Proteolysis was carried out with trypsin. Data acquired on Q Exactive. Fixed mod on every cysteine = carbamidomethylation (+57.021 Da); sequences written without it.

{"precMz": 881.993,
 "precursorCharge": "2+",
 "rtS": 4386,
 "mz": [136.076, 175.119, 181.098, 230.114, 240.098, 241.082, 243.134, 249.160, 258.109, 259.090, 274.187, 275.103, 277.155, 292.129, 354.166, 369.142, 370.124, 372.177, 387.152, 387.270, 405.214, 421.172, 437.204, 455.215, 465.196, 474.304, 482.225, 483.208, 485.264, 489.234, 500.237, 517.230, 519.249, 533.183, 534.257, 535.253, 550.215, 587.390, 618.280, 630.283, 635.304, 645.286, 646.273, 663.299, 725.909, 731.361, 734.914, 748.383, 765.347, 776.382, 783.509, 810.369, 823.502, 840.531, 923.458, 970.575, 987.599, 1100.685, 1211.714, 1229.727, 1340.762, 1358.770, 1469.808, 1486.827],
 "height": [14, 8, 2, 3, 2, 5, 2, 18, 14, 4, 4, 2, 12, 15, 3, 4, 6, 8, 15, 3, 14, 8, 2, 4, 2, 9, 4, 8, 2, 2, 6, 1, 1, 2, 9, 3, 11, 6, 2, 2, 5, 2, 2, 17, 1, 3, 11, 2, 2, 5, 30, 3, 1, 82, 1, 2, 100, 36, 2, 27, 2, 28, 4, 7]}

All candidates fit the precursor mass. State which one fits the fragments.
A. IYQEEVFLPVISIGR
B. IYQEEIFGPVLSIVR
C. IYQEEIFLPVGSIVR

Option B. Series b and y, matched ions: 9 for A, 18 for B and 16 for C.

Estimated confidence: 0.99
Annotated peaks:
mz,ion
175.119,y1
274.187,y2
387.270,y3
474.304,y4
587.390,y5
783.509,y7
840.531,y8
987.599,y9
1100.685,y10
1229.727,y11
1358.770,y12
1486.827,y13
277.155,b2
405.214,b3
534.257,b4
663.299,b5
776.382,b6
923.458,b7
823.502,y8-NH3
970.575,y9-NH3
1211.714,y11-H2O
1340.762,y12-H2O
1469.808,y13-NH3
734.914,y13-H2O 2+
517.230,b4-NH3
645.286,b5-H2O
646.273,b5-NH3
249.160,a2
635.304,a5
748.383,a6
230.114,QE-CO internal
240.098,QE-H2O internal
241.082,EE-H2O internal
243.134,EI internal
258.109,QE internal
259.090,EE internal
292.129,YQ internal
354.166,EEI-H2O internal
369.142,QEE-H2O internal
372.177,EEI internal
387.152,QEE internal
421.172,YQE internal
500.237,QEEI internal
519.249,EEIF internal
550.215,YQEE internal
136.076,imm Y
535.253,b4 iso1